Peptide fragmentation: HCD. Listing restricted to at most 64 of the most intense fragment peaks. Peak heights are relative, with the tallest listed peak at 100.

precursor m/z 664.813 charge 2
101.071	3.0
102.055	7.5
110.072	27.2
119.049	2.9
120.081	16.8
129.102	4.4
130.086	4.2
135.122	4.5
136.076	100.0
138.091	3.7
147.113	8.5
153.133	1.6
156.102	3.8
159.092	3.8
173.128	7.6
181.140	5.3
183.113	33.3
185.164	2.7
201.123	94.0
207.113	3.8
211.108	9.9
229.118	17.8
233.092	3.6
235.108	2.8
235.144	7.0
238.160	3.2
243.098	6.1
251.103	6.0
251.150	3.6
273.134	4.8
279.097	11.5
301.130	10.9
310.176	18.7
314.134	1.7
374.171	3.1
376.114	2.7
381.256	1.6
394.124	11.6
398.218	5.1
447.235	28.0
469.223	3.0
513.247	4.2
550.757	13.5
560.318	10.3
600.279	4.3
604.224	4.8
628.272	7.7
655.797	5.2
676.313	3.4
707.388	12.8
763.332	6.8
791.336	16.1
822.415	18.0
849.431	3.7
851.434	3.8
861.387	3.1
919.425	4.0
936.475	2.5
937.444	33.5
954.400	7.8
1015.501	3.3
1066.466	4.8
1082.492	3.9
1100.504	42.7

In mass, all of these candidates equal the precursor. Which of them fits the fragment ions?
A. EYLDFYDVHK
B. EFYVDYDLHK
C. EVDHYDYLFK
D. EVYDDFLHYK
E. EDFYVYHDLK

Pick D, EVYDDFLHYK. Per candidate, the matched b and y ions number 2 for A, 2 for B, 5 for C, 11 for D and 3 for E.

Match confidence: 99%
Matched peaks: y1 at 147.113, y2 at 310.176, y3 at 447.235, y4 at 560.318, y5 at 707.388, y6 at 822.415, y7 at 937.444, y7^2 at 469.223, y8 at 1100.504, y8^2 at 550.757, b2 at 229.118, y1-H2O at 129.102, y1-NH3 at 130.086, y7-H2O at 919.425, y8-H2O at 1082.492, b2-H2O at 211.108, b3-H2O at 374.171, b5-H2O at 604.224, a1 at 102.055, a2 at 201.123, internal YD-CO at 251.103, internal LH at 251.150, internal HY-CO at 273.134, internal YD at 279.097, internal HY at 301.130, internal YDD at 394.124, internal FLH at 398.218, internal DFLH at 513.247, H immonium at 110.072, F immonium at 120.081, Y immonium at 136.076